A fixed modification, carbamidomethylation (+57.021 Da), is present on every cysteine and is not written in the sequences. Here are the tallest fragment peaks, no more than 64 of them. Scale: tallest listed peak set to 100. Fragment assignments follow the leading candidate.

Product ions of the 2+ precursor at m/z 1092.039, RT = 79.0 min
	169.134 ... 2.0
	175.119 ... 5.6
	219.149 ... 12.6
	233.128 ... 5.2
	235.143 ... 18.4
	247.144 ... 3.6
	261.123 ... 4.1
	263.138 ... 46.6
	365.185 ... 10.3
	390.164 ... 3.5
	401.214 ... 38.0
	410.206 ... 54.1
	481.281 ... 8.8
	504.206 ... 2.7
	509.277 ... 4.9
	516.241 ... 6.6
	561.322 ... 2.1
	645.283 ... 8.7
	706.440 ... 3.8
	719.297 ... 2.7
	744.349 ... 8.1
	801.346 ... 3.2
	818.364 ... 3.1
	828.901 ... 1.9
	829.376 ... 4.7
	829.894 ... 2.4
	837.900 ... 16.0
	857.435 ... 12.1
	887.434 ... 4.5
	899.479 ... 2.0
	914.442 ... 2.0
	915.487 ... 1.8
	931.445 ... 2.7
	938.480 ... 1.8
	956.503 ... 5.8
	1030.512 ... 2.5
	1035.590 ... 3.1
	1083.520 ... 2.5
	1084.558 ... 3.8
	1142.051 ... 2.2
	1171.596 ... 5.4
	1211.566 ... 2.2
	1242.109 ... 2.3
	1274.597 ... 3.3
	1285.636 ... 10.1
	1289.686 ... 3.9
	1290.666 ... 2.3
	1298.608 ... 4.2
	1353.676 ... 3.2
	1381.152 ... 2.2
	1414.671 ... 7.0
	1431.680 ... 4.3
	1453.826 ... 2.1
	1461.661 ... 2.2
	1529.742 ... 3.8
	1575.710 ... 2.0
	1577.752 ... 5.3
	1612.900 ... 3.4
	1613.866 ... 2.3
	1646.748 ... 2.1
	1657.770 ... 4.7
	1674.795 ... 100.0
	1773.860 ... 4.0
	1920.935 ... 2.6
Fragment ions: y1 +R = 175.12, y3 +PE = 401.21, y4 +D = 516.24, y5 +E = 645.28, y6 +V = 744.35, y7 +L = 857.44, y8 +V = 956.50, y9 +Q = 1084.56, y10 +S = 1171.60, y11 +N = 1285.64, y12 +E = 1414.67, y13 +Y = 1577.75, y14 +P = 1674.80, y14(2+) = 837.90, y15 +V = 1773.86, y15(2+) = 887.43, y16 +F = 1920.94, b2 +YV = 263.14, b3 +F = 410.21, b4 +V = 509.28, y14-17 = 1657.77, y14-18(2+) = 828.90, a2 = 235.14, a4 = 481.28, p-17(2+) = 1083.52, int(VF-28) = 219.15, int(PY-28) = 233.13, int(VF) = 247.14, int(PY) = 261.12, int(PYE) = 390.16, int(PYEN) = 504.21, int(PYENSQ) = 719.30
First choice: YVFVPYENSQVLVEDPER
Probability: 99%
Mods: none
Elemental formula: C100H147N23O32
Share of listed intensity explained: 82%
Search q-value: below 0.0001
Protein match: Fatty acid synthase (100121447, A0A7M7GC03)
Protein's organism: Nasonia vitripennis
Precursor neutral mass: 2182.063 Da

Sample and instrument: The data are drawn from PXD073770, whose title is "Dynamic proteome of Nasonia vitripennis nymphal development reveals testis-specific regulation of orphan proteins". The biological material was derived from Nasonia vitripennis. The peptides result from digestion with trypsin. Spectra from Q Exactive HF.